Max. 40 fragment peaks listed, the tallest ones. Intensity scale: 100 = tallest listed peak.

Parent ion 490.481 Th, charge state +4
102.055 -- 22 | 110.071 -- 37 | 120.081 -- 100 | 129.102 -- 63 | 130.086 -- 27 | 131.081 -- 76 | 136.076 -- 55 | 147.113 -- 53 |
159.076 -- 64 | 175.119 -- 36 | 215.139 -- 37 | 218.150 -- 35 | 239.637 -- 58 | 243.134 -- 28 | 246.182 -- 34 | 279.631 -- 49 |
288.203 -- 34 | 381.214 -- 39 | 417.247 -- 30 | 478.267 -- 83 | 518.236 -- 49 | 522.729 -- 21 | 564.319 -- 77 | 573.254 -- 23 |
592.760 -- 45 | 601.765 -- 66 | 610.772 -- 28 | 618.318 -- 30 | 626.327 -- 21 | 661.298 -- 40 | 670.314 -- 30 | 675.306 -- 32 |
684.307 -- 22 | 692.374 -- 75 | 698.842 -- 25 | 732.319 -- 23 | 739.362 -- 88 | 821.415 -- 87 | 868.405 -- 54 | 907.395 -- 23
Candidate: ESRYPEYHTGFNPYAK (90%)
Modified residues: none
Elemental formula: C90H123N23O27
Calculated monoisotopic mass: 1957.8959 Da
Explained intensity: 47%
Observed mass: 1957.895 Da
Order taken from the database: E1-G10
Explained peaks:
120.08 → imm. F
478.27 → y4
601.77 → b10-H2O^2
129.10 → y1-H2O
239.64 → y4^2
136.08 → imm. Y
147.11 → y1
518.24 → b4-H2O
381.21 → y3
110.07 → imm. H
218.15 → y2
675.31 → b11-H2O^2
610.77 → b10^2
130.09 → y1-NH3
732.32 → b12-H2O^2
573.25 → b9-H2O^2
907.40 → b7-H2O
684.31 → b11^2
102.06 → a1
522.73 → b8-H2O^2
Probably co-isolated: SAEQFEIR, charge 2, m/z 490.25; its peaks: b2 159.08, y1 175.12, y2 288.20, y3 417.25, y4 564.32, y5 692.37, y6 821.42

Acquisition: The sample was obtained from Akkermansia muciniphila ATCC BAA-835. The study examines how the gut bacterium Akkermansia muciniphila MucT adapts at the proteome level to dietary proanthocyanidins, with attention to iron acquisition and xenosiderophore uptake. Cultures were grown in basal medium with cranberry PACs, grape skin PACs, urolithin A or a vehicle control, in triplicate, and harvested after 12 and 21 hours. The sample was digested using trypsin. MS2 spectra: HCD, acquired on Orbitrap Exploris 480.